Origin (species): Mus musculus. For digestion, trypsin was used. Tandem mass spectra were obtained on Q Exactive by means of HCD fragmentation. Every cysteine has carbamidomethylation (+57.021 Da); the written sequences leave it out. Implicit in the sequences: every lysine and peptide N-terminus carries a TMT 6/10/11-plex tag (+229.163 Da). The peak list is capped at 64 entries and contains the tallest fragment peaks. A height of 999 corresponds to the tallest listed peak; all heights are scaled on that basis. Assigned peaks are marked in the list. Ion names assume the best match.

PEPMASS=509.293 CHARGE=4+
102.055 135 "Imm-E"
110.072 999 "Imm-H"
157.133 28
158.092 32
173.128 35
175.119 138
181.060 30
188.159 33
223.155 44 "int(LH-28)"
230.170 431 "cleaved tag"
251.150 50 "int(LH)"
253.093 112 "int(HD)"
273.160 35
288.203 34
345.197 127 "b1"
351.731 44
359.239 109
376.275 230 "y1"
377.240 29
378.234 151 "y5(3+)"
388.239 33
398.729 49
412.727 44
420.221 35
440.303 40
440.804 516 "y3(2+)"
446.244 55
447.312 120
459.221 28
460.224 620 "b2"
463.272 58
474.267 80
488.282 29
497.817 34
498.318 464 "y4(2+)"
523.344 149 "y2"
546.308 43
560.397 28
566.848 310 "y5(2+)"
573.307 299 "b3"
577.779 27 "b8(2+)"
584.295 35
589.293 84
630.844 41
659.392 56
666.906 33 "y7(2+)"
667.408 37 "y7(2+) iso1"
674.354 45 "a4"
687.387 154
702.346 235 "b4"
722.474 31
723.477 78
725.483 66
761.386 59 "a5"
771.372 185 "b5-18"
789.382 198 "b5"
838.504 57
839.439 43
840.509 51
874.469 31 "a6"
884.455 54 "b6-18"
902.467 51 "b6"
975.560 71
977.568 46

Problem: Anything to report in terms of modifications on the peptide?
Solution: None to report.

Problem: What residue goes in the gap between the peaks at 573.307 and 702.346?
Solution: The residue matching the gap of 129.039 is glutamate (E), residue mass 129.043.

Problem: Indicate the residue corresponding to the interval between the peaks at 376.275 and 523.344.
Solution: Gap: 147.069 | Match: phenylalanine (F) | Residue mass: 147.068

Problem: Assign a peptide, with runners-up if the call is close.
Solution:
1) DDIESLHDKFK: 99%

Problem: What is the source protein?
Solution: Cytoplasmic dynein 1 heavy chain 1 (Dync1h1, Q9JHU4), residues 612 to 622.